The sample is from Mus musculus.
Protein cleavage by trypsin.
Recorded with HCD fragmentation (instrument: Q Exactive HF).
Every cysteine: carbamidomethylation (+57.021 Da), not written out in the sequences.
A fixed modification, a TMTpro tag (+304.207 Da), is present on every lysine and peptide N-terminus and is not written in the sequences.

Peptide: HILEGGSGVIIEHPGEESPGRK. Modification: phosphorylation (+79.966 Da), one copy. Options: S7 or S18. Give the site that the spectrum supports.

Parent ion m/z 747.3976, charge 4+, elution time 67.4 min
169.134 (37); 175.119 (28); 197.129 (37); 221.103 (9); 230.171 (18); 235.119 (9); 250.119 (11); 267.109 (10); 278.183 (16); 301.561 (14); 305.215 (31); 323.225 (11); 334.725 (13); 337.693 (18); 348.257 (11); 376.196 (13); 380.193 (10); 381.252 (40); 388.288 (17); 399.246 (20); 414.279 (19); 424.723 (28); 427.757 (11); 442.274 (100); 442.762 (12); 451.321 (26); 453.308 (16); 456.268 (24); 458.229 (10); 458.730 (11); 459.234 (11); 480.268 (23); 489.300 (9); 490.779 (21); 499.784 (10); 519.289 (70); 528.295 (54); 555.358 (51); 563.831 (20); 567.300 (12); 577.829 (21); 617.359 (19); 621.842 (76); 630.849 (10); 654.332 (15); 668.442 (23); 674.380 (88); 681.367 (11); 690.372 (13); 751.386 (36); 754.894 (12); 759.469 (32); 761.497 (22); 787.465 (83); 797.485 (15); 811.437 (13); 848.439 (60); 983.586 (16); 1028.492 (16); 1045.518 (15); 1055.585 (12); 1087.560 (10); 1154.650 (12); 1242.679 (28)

The modification lies on S18, hence HILEGGSGVIIEHPGEES[Phospho]PGRK. Placement on S18 fits b8^2 at 528.295, b9^2 at 577.829 and b9 at 1154.650; placement on S7 does not.

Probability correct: 99%
What each peak is: 442.27 (b1); 621.84 (y9-H3PO4^2); 519.29 (b8-H2O^2); 528.30 (b8^2); 555.36 (b2); 381.25 (y4^2); 305.22 (tag ion); 1242.68 (y9-H3PO4); 451.32 (y1); 456.27 (b6^2); 668.44 (b3); 761.50 (y4); 577.83 (b9^2); 490.78 (b7-H2O^2); 399.25 (b4^2); 414.28 (a1); 278.18 (b2^2); 797.49 (b4); 334.73 (b3^2); 690.37 (y10-H3PO4^2); 811.44 (y12-H3PO4^2); 1154.65 (b9); 754.89 (y11-H3PO4^2); 1055.59 (b8); 427.76 (b5^2); 499.78 (b7^2); 267.11 (EH internal); 380.19 (IEH internal); 235.12 (HP internal)